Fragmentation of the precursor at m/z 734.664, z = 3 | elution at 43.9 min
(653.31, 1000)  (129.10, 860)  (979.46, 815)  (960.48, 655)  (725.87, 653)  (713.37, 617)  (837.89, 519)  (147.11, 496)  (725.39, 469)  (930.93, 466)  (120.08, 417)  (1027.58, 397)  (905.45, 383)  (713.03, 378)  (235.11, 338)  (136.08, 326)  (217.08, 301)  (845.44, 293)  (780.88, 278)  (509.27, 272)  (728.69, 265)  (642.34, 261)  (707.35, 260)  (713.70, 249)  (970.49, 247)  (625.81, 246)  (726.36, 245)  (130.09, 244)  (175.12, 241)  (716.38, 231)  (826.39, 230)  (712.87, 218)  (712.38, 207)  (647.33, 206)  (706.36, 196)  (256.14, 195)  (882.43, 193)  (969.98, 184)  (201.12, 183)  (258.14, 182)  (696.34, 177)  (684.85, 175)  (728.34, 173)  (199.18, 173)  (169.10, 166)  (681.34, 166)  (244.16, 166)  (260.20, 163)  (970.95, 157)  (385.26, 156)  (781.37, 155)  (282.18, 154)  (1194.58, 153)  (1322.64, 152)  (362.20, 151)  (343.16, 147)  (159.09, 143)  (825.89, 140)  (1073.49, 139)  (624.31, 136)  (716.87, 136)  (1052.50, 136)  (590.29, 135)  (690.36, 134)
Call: DEPWNFISERSC(cam)IYEEK (0.90)
Modifications: carbamidomethylation on C12
Elemental formula: C97H140N24O33S
Theoretical neutral mass: 2200.9735 Da
Cleavages seen: 7 of 16
Precursor neutral mass: 2200.970 Da
Order taken from the database: D1-E2, I7-C12, I13-E16
Assignments: y1 (147.11), y5 (681.34), y11²⁺ (707.35), y12²⁺ (780.88), y13²⁺ (837.89), y14²⁺ (930.93), y15²⁺ (979.46), y15³⁺ (653.31), y1-H2O (129.10), y1-NH3 (130.09), y2-H2O (258.14), y15-NH3²⁺ (970.95), a2 (217.08), imm F (120.08), imm Y (136.08), imm W (159.09)

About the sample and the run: The sample: run type: standard. MS/MS fragmentation: HCD. The sample consists of synthetic peptides.